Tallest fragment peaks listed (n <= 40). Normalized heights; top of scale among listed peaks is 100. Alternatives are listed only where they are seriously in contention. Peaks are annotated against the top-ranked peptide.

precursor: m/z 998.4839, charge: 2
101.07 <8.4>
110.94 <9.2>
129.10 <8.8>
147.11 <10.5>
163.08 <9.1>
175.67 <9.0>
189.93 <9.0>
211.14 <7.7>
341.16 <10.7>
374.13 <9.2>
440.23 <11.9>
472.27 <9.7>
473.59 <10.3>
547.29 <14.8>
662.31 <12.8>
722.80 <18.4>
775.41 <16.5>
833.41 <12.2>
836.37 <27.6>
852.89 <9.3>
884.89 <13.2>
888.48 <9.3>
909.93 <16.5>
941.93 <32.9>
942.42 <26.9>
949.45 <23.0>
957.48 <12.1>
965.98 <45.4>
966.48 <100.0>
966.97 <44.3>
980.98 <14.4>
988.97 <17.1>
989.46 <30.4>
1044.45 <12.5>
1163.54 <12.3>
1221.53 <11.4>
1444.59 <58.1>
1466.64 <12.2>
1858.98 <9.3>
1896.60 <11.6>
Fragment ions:
ion	m/z
y1	147.11
y7	833.41
y10	1221.53
y16++	941.93
b2	211.14
b6	662.31
b7	775.41
b8	888.48
b10	1163.54
y1-H2O	129.10
y4-CH4SO	472.27
y9-CH4SO	1044.45
y15-NH3++	884.89
y16-CH4SO++	909.93
precursor-H2O++	989.46
internal PEM[Oxidation]	374.13
Q immonium	101.07
First choice: LPQGEHLLC[Carbamidomethyl]DAPEM[Oxidation]IEK
Confidence: very likely, 90%
PTMs: carbamidomethylation on C9 and oxidation on M14 | Molecular formula: C85H138N22O29S2 | Monoisotopic mass: 1994.9441 Da | Mass error: +4.6 ppm | Intensity explained: 31% | Bonds covered: 7 of 16 | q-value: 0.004 | From protein: Coatomer subunit beta (AXG93_369s1130, A0A176VSJ2) | Protein's organism: Marchantia polymorpha | Precursor neutral mass: 1994.953 Da

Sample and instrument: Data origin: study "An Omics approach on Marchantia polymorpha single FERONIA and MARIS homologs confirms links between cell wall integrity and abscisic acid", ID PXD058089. Species sampled: Marchantia polymorpha. Sample conditions: run type: fraction series; material: thallus with rhizoids; pooled conditions: Tak-1, Tak-2, Mpfer-1, Mpmri-1; extract: strong cation exchange fractionation; fraction: SCX fraction 8. Digestion was done with trypsin. The spectra come from Q Exactive Plus, and fragmentation was by HCD.